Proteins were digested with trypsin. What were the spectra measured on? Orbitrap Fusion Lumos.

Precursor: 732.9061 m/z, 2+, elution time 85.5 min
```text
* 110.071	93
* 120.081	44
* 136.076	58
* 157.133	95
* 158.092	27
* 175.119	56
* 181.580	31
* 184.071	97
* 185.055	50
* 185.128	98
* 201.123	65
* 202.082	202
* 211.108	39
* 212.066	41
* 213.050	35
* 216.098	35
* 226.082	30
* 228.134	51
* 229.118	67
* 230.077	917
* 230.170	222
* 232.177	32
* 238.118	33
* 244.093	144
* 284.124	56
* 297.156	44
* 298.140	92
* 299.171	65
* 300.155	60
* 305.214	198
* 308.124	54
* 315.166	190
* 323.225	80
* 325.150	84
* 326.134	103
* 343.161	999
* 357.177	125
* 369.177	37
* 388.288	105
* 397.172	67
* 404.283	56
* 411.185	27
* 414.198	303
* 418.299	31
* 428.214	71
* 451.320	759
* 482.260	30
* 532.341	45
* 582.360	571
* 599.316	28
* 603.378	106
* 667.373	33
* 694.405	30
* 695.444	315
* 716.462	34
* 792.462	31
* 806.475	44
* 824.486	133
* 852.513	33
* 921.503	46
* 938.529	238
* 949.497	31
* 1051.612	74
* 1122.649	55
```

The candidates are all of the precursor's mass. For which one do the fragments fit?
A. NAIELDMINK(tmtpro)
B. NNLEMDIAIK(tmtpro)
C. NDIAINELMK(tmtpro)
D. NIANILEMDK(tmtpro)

Answer C: NDIAINELMK(tmtpro).

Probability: 99%
Fragment ions:
451.320  y1
582.360  y2
695.444  y3
824.486  y4
938.529  y5
1051.612  y6
1122.649  y7
230.077  b2
343.161  b3
414.198  b4
806.475  y4-H2O
921.503  y5-NH3
667.373  y9-NH3++
212.066  b2-H2O
213.050  b2-NH3
325.150  b3-H2O
326.134  b3-NH3
397.172  b4-NH3
202.082  a2
315.166  a3
157.133  internal IA-CO
185.128  internal IA
201.123  internal DI-CO
216.098  internal NE-CO
226.082  internal NE-H2O
228.134  internal IN
229.118  internal DI
244.093  internal NE
299.171  internal AIN
300.155  internal DIA
357.177  internal INE
428.214  internal AINE
305.214  tag ion